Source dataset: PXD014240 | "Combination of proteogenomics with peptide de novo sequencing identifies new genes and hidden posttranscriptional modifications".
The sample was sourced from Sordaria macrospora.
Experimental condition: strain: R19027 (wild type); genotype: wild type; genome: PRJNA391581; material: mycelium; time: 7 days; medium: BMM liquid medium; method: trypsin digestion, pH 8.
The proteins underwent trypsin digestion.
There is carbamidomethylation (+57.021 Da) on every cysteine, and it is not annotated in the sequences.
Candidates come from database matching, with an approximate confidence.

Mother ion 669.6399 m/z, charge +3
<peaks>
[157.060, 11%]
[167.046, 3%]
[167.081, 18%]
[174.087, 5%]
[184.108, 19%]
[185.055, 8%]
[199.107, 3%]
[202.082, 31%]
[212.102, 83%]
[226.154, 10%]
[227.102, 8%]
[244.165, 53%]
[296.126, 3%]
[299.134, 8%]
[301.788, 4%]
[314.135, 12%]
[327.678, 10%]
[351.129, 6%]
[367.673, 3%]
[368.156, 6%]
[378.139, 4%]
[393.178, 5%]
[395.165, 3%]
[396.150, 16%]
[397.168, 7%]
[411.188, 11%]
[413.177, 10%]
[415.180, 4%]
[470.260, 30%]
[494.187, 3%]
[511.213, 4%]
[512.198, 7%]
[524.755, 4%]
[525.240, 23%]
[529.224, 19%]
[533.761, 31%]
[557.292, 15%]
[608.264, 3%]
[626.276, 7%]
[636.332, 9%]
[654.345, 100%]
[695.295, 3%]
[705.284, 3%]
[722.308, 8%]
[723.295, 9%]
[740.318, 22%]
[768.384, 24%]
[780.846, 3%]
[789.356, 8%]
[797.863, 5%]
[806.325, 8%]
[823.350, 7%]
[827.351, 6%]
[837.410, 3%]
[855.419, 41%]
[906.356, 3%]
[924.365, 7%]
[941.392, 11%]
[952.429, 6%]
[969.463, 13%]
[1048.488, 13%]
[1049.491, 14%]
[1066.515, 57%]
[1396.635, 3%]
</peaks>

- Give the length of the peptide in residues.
  19 residues in total.

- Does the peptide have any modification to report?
  No reportable modification.

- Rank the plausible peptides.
  #1 SNPNPTDTNPNSNPSPEPK | near certain

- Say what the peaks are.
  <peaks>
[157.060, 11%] n/a
[167.046, 3%] n/a
[167.081, 18%] n/a
[174.087, 5%] a2
[184.108, 19%] int NP-CO
[185.055, 8%] b2-NH3
[199.107, 3%] int PT
[202.082, 31%] b2
[212.102, 83%] int NP
[226.154, 10%] y2-H2O
[227.102, 8%] int PE
[244.165, 53%] y2
[296.126, 3%] int PTD-H2O
[299.134, 8%] b3
[301.788, 4%] n/a
[314.135, 12%] int PTD
[327.678, 10%] y6^2
[351.129, 6%] n/a
[367.673, 3%] n/a
[368.156, 6%] n/a
[378.139, 4%] n/a
[393.178, 5%] n/a
[395.165, 3%] b4-H2O
[396.150, 16%] b4-NH3
[397.168, 7%] n/a
[411.188, 11%] int PSPE
[413.177, 10%] b4
[415.180, 4%] int PTDT
[470.260, 30%] y4
[494.187, 3%] n/a
[511.213, 4%] n/a
[512.198, 7%] n/a
[524.755, 4%] y10-H2O^2
[525.240, 23%] n/a
[529.224, 19%] int PTDTN
[533.761, 31%] y10^2
[557.292, 15%] y5
[608.264, 3%] n/a
[626.276, 7%] int PNPTDT
[636.332, 9%] y6-H2O
[654.345, 100%] y6
[695.295, 3%] n/a
[705.284, 3%] n/a
[722.308, 8%] n/a
[723.295, 9%] n/a
[740.318, 22%] n/a
[768.384, 24%] y7
[780.846, 3%] n/a
[789.356, 8%] y15-NH3^2
[797.863, 5%] y15^2
[806.325, 8%] n/a
[823.350, 7%] n/a
[827.351, 6%] b8
[837.410, 3%] y8-H2O
[855.419, 41%] y8
[906.356, 3%] n/a
[924.365, 7%] b9-NH3
[941.392, 11%] b9
[952.429, 6%] y9-NH3
[969.463, 13%] y9
[1048.488, 13%] n/a
[1049.491, 14%] y10-NH3
[1066.515, 57%] y10
[1396.635, 3%] y13
</peaks>

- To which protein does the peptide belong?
  FAD-binding PCMH-type domain-containing protein (SMACR_00675, A0A8S9A0N8), residues 362 to 380.

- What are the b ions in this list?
  b2, b3, b4, b8 and b9.

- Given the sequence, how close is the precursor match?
  m/z calculated: 669.6399. Resulting error: +0.1 ppm.

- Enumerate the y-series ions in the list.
  y2, y4, y5, y6, y7, y8, y9, y10, y13 and y15.